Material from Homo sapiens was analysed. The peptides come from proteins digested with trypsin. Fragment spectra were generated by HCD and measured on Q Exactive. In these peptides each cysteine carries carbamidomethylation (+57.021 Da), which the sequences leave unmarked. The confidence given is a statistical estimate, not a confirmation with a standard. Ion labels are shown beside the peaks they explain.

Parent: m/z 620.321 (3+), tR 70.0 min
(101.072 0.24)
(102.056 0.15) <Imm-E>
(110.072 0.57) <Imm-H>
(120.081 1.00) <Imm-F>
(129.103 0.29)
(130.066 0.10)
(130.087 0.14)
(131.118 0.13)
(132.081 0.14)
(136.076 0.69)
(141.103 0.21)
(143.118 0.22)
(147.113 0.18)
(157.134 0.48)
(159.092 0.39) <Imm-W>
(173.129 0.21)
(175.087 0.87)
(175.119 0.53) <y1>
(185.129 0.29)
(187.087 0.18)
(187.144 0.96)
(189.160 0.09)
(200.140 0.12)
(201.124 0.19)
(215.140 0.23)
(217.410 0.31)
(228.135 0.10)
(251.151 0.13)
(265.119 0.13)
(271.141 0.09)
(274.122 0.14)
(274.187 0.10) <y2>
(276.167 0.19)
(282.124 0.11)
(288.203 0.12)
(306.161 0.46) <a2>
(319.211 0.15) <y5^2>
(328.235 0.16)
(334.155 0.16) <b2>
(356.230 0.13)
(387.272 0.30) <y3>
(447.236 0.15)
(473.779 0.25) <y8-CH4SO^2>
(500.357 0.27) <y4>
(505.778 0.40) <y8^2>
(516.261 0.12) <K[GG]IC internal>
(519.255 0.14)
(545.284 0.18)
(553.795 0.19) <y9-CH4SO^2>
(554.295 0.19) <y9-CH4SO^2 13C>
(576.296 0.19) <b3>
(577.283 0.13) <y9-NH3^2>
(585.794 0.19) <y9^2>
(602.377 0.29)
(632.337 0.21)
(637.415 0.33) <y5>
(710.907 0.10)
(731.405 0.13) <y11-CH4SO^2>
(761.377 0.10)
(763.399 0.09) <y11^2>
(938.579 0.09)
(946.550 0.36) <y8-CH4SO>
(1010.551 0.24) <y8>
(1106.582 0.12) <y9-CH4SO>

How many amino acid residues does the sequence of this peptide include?
A total of 13 residues.

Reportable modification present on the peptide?
Yes, it bears a diglycine remnant of ubiquitin on K3 and oxidation on M7.

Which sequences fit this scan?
{"FWK[GG]ICPM[Oxidation]EHILVR": "confident"}

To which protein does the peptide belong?
Condensin-2 complex subunit G2 (NCAPG2, Q86XI2), residues 494 to 506.

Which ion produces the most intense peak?
m/z 120.081 is assigned as Imm-F, that is, the immonium ion of phenylalanine.